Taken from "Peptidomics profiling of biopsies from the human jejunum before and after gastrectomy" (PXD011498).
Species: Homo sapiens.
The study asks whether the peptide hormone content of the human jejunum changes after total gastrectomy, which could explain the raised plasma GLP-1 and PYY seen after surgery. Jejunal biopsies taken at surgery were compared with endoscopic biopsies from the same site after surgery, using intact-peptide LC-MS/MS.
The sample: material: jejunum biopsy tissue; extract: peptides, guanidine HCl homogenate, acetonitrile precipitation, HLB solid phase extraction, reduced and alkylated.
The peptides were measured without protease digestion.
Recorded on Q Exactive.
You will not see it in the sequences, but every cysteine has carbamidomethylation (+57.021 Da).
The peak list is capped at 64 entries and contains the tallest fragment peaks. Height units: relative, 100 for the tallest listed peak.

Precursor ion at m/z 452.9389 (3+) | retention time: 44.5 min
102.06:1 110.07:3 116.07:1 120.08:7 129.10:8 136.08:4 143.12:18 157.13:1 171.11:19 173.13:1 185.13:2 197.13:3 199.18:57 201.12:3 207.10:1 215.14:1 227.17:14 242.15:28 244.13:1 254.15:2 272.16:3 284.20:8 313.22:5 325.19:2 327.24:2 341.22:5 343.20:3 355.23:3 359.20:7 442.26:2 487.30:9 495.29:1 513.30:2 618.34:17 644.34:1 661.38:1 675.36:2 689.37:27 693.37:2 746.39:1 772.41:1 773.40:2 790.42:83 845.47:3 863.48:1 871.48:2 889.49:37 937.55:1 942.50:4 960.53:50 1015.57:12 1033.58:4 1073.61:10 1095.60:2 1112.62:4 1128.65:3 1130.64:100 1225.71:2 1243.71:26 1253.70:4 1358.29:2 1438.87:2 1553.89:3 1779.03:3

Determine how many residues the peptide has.
13 residues.

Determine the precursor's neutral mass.
Evaluating 3 × (m/z − 1.00728) gives 1355.795 Da.

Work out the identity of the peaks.
mz,ion
116.07,y1 +P
359.20,y3 +SR
487.30,y4 +K
618.34,y5 +M
689.37,y6 +A
790.42,y7 +T
889.49,y8 +V
960.53,y9 +A
1073.61,y10 +L
1130.64,y11 +G
1243.71,y12 +L
227.17,b2 +LL
284.20,b3 +G
772.41,y7-H2O
773.40,y7-NH3
871.48,y8-H2O
1112.62,y11-H2O
1225.71,y12-H2O
199.18,a2
143.12,int(LG-CO)
157.13,int(LA-CO)
171.11,int(LG)
173.13,int(VT-CO)
185.13,int(LA)
201.12,int(VT)
242.15,int(GLA)
254.15,int(AVT-H2O)
272.16,int(AVT)
341.22,int(GLAV)
343.20,int(AVTA)
355.23,int(LGLA)

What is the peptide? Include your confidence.
LLGLAVTAMKSRP
Conf.: 0.99

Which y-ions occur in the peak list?
y1, y3, y4, y5, y6, y7, y8, y9, y10, y11 and y12.

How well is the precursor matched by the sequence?
By calculation the m/z is 452.9392, which means an error of -0.8 ppm.

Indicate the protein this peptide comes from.
HIG1 domain family member 2A, mitochondrial (HIGD2A, Q9BW72), residues 94 to 106.